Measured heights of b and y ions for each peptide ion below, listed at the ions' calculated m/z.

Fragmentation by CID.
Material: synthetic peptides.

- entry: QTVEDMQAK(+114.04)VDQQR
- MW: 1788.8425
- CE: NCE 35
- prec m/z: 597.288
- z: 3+
MZ, abundance, Annotation
175.12, 30, y1
216.12, 20, y3^2
230.11, 50, b2
273.64, 20, y4^2
303.18, 100, y2
323.17, 40, y5^2
329.18, 40, b3
431.24, 330, y3
444.24, 450, y6^2
458.22, 40, b4
479.76, 490, y7^2
543.79, 820, y8^2
546.26, 1000, y4
573.25, 180, b5
609.31, 590, y9^2
622.80, 30, b10^2
645.33, 730, y5
666.82, 700, y10^2
680.31, 130, b11^2
704.29, 1000, b6
731.34, 410, y11^2
744.34, 30, b12^2
780.88, 420, y12^2
808.37, 80, b13^2
831.40, 100, y13^2
832.35, 120, b7
887.47, 240, y6
903.39, 100, b8
958.51, 70, y7
END

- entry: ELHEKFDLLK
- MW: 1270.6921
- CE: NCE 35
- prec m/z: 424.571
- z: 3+
MZ, abundance, Annotation
130.60, 250, y2^2
147.11, 375, y1
318.19, 500, y5^2
373.28, 875, y3
382.24, 750, y6^2
446.76, 1000, y7^2
488.31, 750, y4
506.76, 125, b8^2
515.29, 875, y8^2
563.30, 750, b9^2
635.38, 375, y5
END

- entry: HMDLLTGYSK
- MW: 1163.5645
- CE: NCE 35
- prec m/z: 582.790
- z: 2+
MZ, abundance, Annotation
234.14, 80, y2
269.11, 350, b2
384.13, 100, b3
397.21, 30, y3
454.23, 100, y4
497.22, 100, b4
509.74, 20, b9^2
555.28, 140, y5
610.30, 100, b5
668.36, 130, y6
711.35, 60, b6
768.37, 90, b7
781.45, 230, y7
896.47, 1000, y8
931.43, 160, b8
1018.47, 90, b9
1027.51, 480, y9
END

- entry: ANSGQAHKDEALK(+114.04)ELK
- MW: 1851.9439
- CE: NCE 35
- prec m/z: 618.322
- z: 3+
MZ, abundance, Annotation
186.09, 50, b2
195.12, 10, y3^2
260.20, 210, y2
273.12, 40, b3
316.19, 20, y4^2
330.14, 10, b4
333.65, 10, b7^2
372.73, 70, y5^2
389.24, 90, y3
397.70, 10, b8^2
408.25, 20, y6^2
455.21, 140, b9^2
458.20, 40, b5
472.77, 50, y7^2
519.73, 160, b10^2
529.24, 50, b6
530.29, 50, y8^2
555.25, 150, b11^2
594.34, 230, y9^2
611.79, 150, b12^2
631.38, 240, y4
662.86, 170, y10^2
666.30, 50, b7
698.38, 240, y11^2
732.86, 160, b13^2
744.46, 180, y5
762.41, 110, y12^2
790.92, 490, y13^2
794.39, 30, b8
797.38, 650, b14^2
815.50, 160, y6
834.44, 1000, y14^2
853.93, 530, b15^2
891.46, 110, y15^2
909.42, 30, b9
944.54, 80, y7
1038.46, 20, b10
1059.57, 90, y8
1109.50, 10, b11
1187.66, 20, y9
1222.58, 10, b12
END

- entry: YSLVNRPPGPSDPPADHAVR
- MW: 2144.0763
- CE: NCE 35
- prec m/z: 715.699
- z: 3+
MZ, abundance, Annotation
251.10, 30, b2
345.22, 10, y3
364.19, 30, b3
383.20, 80, y7^2
431.73, 1000, y8^2
463.26, 40, b4
464.26, 10, b8^2
482.28, 100, y4
492.77, 10, b9^2
532.76, 10, y10^2
541.29, 10, b10^2
577.30, 30, b5
581.29, 40, y11^2
584.81, 20, b11^2
597.31, 30, y5
609.80, 20, y12^2
642.32, 100, b12^2
658.32, 30, y13^2
668.35, 30, y6
690.85, 30, b13^2
706.85, 290, y14^2
733.40, 80, b6
765.40, 100, y7
784.90, 100, y15^2
832.41, 30, b16^2
841.92, 550, y16^2
862.45, 230, y8
891.46, 410, y17^2
900.94, 10, b17^2
927.50, 10, b8
936.46, 10, b18^2
948.00, 240, y18^2
977.48, 10, y9
984.53, 20, b9
985.99, 30, b19^2
991.51, 80, y19^2
1283.64, 280, b12
END

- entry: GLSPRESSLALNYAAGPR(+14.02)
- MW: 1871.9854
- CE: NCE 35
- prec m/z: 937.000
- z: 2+
MZ, abundance, Annotation
286.19, 30, y2
343.21, 40, y3
414.25, 50, y4
464.25, 30, b9^2
473.76, 30, y9^2
485.28, 40, y5
499.77, 20, b10^2
511.30, 100, b5
530.30, 20, y10^2
556.31, 30, b11^2
613.33, 20, b12^2
617.33, 60, y12^2
640.34, 100, b6
648.35, 50, y6
681.85, 10, y13^2
694.86, 70, b13^2
727.37, 30, b7
730.38, 20, b14^2
759.90, 40, y14^2
762.39, 200, y7
765.90, 20, b15^2
794.41, 40, b16^2
808.43, 390, y15^2
814.41, 40, b8
842.94, 120, b17^2
851.95, 90, y16^2
875.47, 190, y8
908.49, 590, y17^2
927.49, 1000, b9
946.51, 210, y9
998.53, 90, b10
1059.59, 110, y10
1111.61, 60, b11
1146.63, 180, y11
1225.65, 80, b12
1233.66, 920, y12
1362.70, 200, y13
1388.72, 90, b13
1459.75, 190, b14
1530.79, 210, b15
1587.81, 170, b16
1684.87, 50, b17
1702.89, 40, y16
END

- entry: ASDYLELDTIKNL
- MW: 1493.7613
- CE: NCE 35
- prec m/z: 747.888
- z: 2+
MZ, abundance, Annotation
246.14, 143, y2
274.10, 16, b3
374.24, 222, y3
408.74, 63, y7^2
437.17, 32, b4
473.27, 32, y8^2
487.32, 190, y4
550.25, 95, b5
588.37, 127, y5
611.34, 63, y10^2
625.32, 95, b11^2
668.85, 63, y11^2
679.29, 175, b6
682.34, 1000, b12^2
703.40, 333, y6
712.37, 79, y12^2
792.38, 175, b7
816.48, 143, y7
907.40, 143, b8
945.53, 222, y8
1008.45, 111, b9
1058.61, 79, y9
1121.54, 571, b10
1221.67, 32, y10
1249.63, 270, b11
1363.67, 79, b12
END

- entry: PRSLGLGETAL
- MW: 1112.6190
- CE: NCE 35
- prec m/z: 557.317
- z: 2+
MZ, abundance, Annotation
203.14, 127, y2
254.16, 95, b2
304.19, 111, y3
341.19, 159, b3
405.73, 428, b8^2
433.23, 111, y4
454.28, 175, b4
456.25, 952, b9^2
490.25, 95, y5
491.77, 1000, b10^2
508.79, 32, y10^2
511.30, 127, b5
603.33, 32, y6
624.38, 556, b6
660.36, 63, y7
681.40, 143, b7
810.45, 603, b8
860.47, 48, y9
911.49, 254, b9
982.53, 190, b10
END

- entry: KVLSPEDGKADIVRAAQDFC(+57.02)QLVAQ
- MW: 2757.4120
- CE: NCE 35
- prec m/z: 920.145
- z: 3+
MZ, abundance, Annotation
341.25, 10, b3
428.29, 20, b4
570.80, 20, b11^2
703.85, 40, y12^2
718.36, 20, y6
753.38, 50, y13^2
754.93, 40, b14^2
769.41, 100, b7
790.44, 40, b15^2
809.92, 20, y14^2
825.96, 110, b16^2
826.43, 80, b8
865.42, 130, y7
867.44, 10, y15^2
889.99, 130, b17^2
902.95, 80, y16^2
947.51, 130, b18^2
954.53, 10, b9
980.45, 30, y8
995.51, 90, y18^2
1021.04, 120, b19^2
1025.56, 20, b10
1053.03, 20, y19^2
1101.05, 70, b20^2
1108.51, 30, y9
1117.55, 10, y20^2
1140.59, 20, b11
1165.08, 220, b21^2
1166.07, 110, y21^2
1209.59, 30, y22^2
1221.63, 450, b22^2
1250.58, 60, y11
1253.67, 40, b12
1266.13, 70, y23^2
1271.16, 1000, b23^2
1306.68, 620, b24^2
1315.67, 70, y24^2
1352.74, 10, b13
1406.68, 10, y12
END

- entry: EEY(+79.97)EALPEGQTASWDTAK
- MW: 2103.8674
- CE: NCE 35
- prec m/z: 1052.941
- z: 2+
MZ, abundance, Annotation
434.22, 10, y4
502.12, 30, b3
620.30, 20, y5
702.20, 60, b5
707.34, 50, y6
778.37, 20, y7
815.29, 230, b6
879.42, 40, y8
923.90, 20, y16^2
988.42, 10, y17^2
1007.48, 20, y9
1041.38, 20, b8
1064.50, 40, y10
1290.60, 1000, y12
1398.55, 20, b12
1403.68, 60, y13
1474.72, 30, y14
END

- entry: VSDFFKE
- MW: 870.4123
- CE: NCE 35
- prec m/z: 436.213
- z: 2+
MZ, abundance, Annotation
148.06, 77, y1
187.11, 365, b2
276.16, 96, y2
285.65, 38, y4^2
302.13, 115, b3
343.16, 96, y5^2
362.69, 19, b6^2
386.68, 77, y6^2
423.22, 346, y3
449.20, 38, b4
570.29, 269, y4
596.27, 154, b5
685.32, 1000, y5
724.37, 96, b6
772.35, 461, y6
END

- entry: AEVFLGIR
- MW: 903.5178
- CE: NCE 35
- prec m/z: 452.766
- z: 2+
MZ, abundance, Annotation
175.12, 70, y1
201.09, 500, b2
229.66, 10, y4^2
288.20, 70, y2
300.16, 280, b3
345.22, 510, y3
352.73, 160, y6^2
417.25, 50, y7^2
458.31, 220, y4
560.31, 310, b5
605.38, 730, y5
617.33, 50, b6
704.45, 1000, y6
730.41, 90, b7
END

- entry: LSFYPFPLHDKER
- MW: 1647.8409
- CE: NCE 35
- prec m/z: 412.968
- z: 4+
MZ, abundance, Annotation
298.83, 60, y7^3
380.20, 40, y9^3
399.22, 10, y6^2
447.74, 1000, y7^2
483.58, 50, y11^3
511.26, 30, b4
512.59, 20, y12^3
521.28, 20, y8^2
569.80, 30, y9^2
608.31, 210, b5
609.30, 90, b10^2
END

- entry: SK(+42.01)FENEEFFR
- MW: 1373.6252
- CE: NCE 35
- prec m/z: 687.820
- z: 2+
MZ, abundance, Annotation
258.14, 360, b2
322.19, 200, y2
405.21, 290, b3
469.26, 250, y3
534.26, 100, b4
559.25, 30, y8^2
598.30, 230, y4
600.76, 20, b9^2
644.30, 70, y9^2
648.30, 70, b5
727.34, 120, y5
777.34, 100, b6
841.38, 230, y6
906.38, 70, b7
970.43, 340, y7
1053.45, 70, b8
1117.49, 1000, y8
1200.52, 70, b9
END